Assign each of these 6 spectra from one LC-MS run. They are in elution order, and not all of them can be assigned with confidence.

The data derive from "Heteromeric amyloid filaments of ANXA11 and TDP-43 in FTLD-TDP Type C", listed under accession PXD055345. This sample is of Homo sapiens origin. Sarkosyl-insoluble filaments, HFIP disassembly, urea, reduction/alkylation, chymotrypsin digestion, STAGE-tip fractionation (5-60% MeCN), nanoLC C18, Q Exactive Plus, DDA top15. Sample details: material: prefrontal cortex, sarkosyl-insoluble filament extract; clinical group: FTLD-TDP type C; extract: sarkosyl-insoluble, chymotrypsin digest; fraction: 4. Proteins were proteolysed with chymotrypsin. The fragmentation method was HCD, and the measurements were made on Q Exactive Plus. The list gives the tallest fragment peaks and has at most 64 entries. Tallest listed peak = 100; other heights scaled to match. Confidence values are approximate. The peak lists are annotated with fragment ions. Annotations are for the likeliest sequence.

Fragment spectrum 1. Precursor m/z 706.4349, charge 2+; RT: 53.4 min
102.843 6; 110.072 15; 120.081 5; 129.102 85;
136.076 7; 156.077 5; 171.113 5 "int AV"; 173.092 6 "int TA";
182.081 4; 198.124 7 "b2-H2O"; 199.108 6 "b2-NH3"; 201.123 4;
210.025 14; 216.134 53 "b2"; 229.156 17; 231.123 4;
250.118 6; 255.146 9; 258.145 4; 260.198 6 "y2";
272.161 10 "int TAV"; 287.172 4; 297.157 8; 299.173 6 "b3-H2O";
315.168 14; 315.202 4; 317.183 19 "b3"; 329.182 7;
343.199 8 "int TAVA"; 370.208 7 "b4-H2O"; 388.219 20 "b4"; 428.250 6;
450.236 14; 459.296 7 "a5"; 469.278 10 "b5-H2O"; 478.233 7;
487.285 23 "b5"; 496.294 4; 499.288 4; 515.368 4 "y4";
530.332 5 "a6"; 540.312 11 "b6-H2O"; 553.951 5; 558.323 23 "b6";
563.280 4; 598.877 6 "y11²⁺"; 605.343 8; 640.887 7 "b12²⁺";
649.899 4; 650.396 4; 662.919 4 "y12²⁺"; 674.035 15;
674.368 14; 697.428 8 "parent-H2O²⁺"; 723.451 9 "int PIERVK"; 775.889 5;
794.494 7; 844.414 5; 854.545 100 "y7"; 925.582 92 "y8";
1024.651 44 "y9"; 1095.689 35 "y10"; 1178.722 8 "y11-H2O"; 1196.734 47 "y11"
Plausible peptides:
  SKTAVAPIERVKL - 99%
Modifications: none
Molecular formula: C63H114N18O18
Theoretical neutral mass: 1410.8558 Da
Bond coverage: 9 of 12
Order taken from the database: P7-E9, R10-V11

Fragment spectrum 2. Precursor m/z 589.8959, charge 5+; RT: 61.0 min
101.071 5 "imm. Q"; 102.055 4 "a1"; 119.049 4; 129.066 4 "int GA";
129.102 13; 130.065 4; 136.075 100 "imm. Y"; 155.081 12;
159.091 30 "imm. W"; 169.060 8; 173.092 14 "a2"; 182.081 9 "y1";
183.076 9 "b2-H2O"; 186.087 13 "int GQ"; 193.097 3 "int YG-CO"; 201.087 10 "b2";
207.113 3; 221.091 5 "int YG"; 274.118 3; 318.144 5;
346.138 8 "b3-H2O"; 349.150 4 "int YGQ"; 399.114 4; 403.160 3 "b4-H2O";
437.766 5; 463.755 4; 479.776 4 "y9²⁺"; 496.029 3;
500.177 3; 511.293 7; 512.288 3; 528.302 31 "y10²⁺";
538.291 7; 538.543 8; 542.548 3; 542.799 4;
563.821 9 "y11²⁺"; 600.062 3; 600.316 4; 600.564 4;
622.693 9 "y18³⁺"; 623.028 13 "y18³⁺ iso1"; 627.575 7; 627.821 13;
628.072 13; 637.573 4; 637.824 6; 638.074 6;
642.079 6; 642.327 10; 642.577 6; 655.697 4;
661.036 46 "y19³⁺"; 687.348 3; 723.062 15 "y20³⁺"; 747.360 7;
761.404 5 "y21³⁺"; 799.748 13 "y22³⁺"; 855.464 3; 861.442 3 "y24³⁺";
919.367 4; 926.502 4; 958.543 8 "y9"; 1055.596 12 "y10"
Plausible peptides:
  EAYGQDDWN[+0.9840]GTRPSLKAPPARPVKGAY - 70%
  other - 30%

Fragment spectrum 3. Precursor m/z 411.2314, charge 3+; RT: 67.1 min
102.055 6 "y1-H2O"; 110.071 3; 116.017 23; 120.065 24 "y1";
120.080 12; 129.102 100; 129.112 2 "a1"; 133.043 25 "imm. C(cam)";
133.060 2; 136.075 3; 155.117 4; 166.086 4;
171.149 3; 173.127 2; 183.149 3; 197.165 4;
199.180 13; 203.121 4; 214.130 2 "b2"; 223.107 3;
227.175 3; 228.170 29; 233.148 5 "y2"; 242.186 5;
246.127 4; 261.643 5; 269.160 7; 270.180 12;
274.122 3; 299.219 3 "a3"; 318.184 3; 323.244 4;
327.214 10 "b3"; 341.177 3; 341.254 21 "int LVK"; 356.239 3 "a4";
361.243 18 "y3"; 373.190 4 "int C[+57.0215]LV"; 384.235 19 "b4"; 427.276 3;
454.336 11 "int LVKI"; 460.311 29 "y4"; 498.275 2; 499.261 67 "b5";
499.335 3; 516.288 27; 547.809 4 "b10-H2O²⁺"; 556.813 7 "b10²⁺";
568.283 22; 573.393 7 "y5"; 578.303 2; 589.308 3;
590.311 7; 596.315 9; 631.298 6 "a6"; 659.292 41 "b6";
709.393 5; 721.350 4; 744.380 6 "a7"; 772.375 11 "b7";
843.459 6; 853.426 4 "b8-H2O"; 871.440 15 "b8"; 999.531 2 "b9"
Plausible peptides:
  RGLGDC[+57.0215]LVKIT - 99%
Modifications: carbamidomethylation on C6
Molecular formula: C52H94N16O16S
Theoretical neutral mass: 1230.6754 Da
Bond coverage: 9 of 10
Order taken from the database: R1-G2

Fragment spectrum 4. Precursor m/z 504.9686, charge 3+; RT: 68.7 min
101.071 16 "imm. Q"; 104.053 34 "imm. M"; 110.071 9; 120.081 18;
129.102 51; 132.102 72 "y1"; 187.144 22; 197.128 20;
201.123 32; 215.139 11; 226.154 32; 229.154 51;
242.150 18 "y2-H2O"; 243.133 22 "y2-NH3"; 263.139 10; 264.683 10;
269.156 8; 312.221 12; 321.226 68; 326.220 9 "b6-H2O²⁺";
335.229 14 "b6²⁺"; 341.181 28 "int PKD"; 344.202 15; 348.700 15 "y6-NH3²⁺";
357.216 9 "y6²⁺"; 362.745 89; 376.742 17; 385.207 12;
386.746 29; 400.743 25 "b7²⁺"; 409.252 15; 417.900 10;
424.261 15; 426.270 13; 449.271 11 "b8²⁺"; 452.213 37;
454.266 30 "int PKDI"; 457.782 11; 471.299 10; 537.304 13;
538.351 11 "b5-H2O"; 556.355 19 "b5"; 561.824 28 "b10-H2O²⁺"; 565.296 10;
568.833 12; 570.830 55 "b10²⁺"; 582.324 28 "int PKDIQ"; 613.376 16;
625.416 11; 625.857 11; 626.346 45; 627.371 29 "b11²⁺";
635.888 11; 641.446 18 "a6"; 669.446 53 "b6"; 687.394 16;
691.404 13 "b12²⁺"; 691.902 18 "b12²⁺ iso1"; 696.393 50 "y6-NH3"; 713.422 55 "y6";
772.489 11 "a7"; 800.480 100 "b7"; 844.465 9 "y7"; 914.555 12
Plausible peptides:
  AKRVTIMPKDIQL - 99%
Modifications: none
Molecular formula: C67H121N19O18S
Theoretical neutral mass: 1511.8858 Da
Bond coverage: 7 of 12
Order taken from the database: A1-T5, K9-D10

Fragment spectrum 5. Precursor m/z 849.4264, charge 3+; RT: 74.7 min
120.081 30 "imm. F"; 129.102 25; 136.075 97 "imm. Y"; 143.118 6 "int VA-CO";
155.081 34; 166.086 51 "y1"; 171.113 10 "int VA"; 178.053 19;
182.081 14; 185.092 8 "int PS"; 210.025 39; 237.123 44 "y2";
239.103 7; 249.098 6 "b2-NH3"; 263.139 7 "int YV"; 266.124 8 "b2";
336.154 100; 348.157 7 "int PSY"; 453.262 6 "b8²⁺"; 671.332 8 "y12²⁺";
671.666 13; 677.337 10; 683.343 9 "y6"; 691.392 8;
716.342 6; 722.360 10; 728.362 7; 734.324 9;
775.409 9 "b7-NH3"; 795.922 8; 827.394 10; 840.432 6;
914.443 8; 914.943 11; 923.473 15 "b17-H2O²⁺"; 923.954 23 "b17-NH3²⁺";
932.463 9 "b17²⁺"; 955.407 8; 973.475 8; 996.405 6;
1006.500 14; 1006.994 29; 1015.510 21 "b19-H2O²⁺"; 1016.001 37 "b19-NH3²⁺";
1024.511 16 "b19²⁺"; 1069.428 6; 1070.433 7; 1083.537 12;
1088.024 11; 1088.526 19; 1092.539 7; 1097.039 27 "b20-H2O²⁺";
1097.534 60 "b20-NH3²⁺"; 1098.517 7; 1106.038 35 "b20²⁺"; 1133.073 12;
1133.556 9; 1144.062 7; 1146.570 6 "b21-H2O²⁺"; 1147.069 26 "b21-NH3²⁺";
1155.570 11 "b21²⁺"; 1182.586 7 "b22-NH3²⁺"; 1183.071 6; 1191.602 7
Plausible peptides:
  QHGKVEIIANDQGN[+0.9840]RTTPSYVAF - 55%
  QHGKVEIIAN[+0.9840]DQGNRTTPSYVAF - 25%
  QHGKVEIIANDQ[+0.9840]GNRTTPSYVAF - 5%
Positional isomers that this scan does not fully resolve.

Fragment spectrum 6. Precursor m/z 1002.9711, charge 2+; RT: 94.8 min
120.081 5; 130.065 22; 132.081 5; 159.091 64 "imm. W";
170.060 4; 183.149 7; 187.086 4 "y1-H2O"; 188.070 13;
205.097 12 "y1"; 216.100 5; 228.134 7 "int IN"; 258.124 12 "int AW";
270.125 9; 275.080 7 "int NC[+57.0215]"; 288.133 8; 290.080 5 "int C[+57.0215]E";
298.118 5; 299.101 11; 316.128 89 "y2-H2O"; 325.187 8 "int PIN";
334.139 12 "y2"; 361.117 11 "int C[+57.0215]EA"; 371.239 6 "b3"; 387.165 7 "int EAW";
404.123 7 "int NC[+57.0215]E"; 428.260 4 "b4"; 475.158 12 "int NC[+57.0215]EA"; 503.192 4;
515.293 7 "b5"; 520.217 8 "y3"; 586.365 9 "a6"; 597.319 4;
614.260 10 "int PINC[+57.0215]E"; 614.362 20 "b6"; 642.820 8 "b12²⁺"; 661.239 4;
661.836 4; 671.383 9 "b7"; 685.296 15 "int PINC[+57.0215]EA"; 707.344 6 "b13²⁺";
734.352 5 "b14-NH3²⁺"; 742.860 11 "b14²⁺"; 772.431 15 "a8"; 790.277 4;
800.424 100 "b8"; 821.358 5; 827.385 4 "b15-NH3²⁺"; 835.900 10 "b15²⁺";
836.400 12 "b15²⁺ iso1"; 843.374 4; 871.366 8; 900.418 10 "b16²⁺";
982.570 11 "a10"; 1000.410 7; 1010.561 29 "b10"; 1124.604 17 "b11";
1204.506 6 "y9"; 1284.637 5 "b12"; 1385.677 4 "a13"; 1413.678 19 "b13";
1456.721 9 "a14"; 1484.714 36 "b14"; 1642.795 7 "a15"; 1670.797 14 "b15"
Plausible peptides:
  RTLGSVGEPINC[+57.0215]EAWEW with an M+1 precursor - 99%
Modifications: carbamidomethylation on C12
Molecular formula: C88H130N24O28S
Theoretical neutral mass: 2002.9207 Da
Bond coverage: 13 of 16
Order taken from the database: R1-L3, P9-I10